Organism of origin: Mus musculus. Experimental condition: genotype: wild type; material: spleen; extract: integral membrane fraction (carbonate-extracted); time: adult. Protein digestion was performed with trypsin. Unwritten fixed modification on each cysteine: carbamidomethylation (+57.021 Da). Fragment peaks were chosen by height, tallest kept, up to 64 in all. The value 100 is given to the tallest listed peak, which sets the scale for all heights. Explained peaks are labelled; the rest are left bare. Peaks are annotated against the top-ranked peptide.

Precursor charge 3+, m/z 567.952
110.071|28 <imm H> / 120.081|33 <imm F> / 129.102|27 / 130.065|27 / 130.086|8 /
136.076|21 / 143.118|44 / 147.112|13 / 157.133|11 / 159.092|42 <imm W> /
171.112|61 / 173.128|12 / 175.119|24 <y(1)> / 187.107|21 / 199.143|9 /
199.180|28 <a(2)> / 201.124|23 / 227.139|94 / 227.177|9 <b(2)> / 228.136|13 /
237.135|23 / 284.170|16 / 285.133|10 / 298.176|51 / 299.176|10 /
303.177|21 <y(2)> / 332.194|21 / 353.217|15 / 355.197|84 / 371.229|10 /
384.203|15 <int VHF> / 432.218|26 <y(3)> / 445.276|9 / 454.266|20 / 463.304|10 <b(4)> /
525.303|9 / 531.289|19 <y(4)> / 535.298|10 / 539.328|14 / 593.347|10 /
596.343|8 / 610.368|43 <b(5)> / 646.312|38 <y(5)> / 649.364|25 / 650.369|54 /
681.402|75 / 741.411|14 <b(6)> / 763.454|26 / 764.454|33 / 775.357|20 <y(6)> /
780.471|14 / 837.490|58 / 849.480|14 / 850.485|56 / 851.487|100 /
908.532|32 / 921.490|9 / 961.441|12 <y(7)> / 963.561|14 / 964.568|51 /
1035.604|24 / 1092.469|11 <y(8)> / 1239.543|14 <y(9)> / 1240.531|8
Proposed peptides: {"IIVHFMWEDVEQR": 0.99}
PTMs: none | Calculated monoisotopic mass: 1700.8345 Da | Intensity explained: 24% | Bond coverage: 10 of 12 | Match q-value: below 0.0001 | Precursor neutral mass: 1700.834 Da | Order taken from the database: V3-H4
Looks chimeric with: VAISLGFLGGAK (2+, m/z 566.84): y(1) 147.11, b(2) 171.11, y(4) 332.19, b(4) 371.23, y(5) 445.28, y(7) 649.36, y(9) 849.48